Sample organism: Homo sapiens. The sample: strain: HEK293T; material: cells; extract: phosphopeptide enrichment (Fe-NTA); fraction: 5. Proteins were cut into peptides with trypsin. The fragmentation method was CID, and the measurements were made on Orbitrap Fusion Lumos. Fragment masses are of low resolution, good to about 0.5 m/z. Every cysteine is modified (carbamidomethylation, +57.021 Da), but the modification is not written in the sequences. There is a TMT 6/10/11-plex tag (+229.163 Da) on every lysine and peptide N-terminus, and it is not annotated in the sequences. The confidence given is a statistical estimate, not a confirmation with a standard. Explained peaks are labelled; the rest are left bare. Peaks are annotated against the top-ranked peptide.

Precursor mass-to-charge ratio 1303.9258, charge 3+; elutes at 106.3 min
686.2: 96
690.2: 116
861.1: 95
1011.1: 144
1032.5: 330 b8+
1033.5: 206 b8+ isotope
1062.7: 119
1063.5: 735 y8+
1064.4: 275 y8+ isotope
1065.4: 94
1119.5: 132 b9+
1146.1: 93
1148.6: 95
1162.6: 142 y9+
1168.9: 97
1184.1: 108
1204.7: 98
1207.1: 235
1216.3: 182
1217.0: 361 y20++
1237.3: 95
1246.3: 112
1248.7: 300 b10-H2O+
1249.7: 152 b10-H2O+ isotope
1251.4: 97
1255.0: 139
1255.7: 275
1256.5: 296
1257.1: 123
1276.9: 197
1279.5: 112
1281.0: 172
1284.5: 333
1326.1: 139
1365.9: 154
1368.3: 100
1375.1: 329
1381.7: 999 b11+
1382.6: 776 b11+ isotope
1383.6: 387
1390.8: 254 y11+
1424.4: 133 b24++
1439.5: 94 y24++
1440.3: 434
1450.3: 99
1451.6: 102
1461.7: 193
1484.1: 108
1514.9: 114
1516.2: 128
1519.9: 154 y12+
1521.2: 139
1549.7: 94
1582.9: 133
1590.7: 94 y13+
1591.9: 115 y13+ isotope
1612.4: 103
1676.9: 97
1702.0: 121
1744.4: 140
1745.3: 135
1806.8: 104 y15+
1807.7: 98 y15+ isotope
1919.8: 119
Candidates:
  LDLDSSTASFDPPS[+79.9663]DMDSEAEDLVGNSDSLNK | moderate, 65%
  LDLDSSTASFDPPSDMDS[+79.9663]EAEDLVGNSDSLNK | very weak, 25%
Protein's organism: Homo sapiens